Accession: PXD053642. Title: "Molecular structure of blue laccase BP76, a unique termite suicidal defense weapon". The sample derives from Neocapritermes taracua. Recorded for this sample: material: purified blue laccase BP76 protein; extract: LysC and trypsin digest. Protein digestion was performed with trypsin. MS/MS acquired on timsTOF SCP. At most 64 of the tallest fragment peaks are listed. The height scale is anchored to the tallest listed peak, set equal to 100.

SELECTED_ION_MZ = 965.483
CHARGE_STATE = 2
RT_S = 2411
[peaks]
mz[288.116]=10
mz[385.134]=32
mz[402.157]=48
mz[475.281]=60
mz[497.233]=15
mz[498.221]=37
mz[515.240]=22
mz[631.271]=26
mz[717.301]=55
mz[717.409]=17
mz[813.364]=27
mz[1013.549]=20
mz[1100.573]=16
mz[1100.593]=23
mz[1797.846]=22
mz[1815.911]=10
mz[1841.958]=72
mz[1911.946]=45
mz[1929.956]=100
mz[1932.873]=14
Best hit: NGETLDSISS[-18.0106]NLLETNLK, probability 35% / something else, probability 65%
Neutral mass: 1928.951 Da
Interpreted peaks: {"internal GET": 288.116, "b4-NH3": 385.134, "b4": 402.157, "y4": 475.281, "b5-H2O": 497.233, "b5": 515.240, "b7": 717.301, "y6": 717.409, "y9": 1013.549, "y10": 1100.573, "y17": 1815.911, "prec": 1929.956}